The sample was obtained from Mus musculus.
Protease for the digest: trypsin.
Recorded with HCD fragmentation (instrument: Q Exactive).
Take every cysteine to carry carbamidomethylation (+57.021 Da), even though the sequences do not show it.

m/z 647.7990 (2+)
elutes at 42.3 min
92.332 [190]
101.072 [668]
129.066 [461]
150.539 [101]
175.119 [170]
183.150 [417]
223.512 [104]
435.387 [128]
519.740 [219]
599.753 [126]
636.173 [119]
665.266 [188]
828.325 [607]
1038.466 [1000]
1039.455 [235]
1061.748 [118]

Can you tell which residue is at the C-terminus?
Arginine, symbol R.

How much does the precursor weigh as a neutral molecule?
By the relation M = (m/z − 1.00728) × 2, M is 1293.583 Da.

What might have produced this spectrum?
AGQPIYECNSR
Match probability: 99%
Not ruled out: none

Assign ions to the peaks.
y(1) at 175.12, y(5) at 665.27, y(6) at 828.33, y(8) at 1038.47, y(8)++ at 519.74, b(2) at 129.07, a(2) at 101.07

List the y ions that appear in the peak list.
y1, y5, y6 and y8.

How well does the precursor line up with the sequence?
The expected m/z is 647.7959, making the error +4.8 ppm.

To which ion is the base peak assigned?
The annotation at m/z 1038.466 is y(8), which stands for the last 8 residues (PIYECNSR), charge 1+.